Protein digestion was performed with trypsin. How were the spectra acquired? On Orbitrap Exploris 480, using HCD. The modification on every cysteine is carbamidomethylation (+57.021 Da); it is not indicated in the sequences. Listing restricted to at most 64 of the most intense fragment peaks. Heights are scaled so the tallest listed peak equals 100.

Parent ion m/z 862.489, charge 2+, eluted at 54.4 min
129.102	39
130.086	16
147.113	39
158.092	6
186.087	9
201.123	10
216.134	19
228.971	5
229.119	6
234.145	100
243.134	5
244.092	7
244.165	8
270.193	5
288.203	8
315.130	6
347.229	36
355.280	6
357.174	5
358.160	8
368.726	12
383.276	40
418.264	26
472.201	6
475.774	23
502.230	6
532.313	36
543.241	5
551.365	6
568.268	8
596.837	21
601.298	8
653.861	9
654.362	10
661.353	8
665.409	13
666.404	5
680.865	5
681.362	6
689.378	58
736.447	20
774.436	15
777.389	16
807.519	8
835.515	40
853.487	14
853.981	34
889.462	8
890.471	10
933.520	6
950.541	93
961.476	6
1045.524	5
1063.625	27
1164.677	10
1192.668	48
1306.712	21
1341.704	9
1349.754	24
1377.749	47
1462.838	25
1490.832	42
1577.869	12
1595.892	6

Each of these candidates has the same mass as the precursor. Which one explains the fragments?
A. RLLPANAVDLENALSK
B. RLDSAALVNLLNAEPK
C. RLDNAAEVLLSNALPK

A. b and y ions with a match: 26 for A, 4 for B and 4 for C.

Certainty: secure, 99%
Annotation:
- y1-H2O, 129.10
- y1-NH3, 130.09
- y1, 147.11
- internal AN-CO, 158.09
- internal AN, 186.09
- internal LS, 201.12
- y2-H2O, 216.13
- internal DL, 229.12
- y2, 234.15
- internal LE, 243.13
- internal EN, 244.09
- b2, 270.19
- internal ENA, 315.13
- y3, 347.23
- a3, 355.28
- internal LEN, 357.17
- internal DLE, 358.16
- b3, 383.28
- y4, 418.26
- internal DLEN, 472.20
- b9++, 475.77
- y5, 532.31
- b5, 551.37
- b11++, 596.84
- b12++, 653.86
- b12++ isotope, 654.36
- y6, 661.35
- b6, 665.41
- b13-NH3++, 680.87
- b13-NH3++ isotope, 681.36
- b13++, 689.38
- b7, 736.45
- y7, 774.44
- a8, 807.52
- b8, 835.52
- parent-H2O++, 853.49
- parent-NH3++, 853.98
- y8, 889.46
- b9-NH3, 933.52
- b9, 950.54
- b10, 1063.63
- a11, 1164.68
- b11, 1192.67
- b12, 1306.71
- y13, 1341.70
- a13, 1349.75
- b13, 1377.75
- a14, 1462.84
- b14, 1490.83
- b15, 1577.87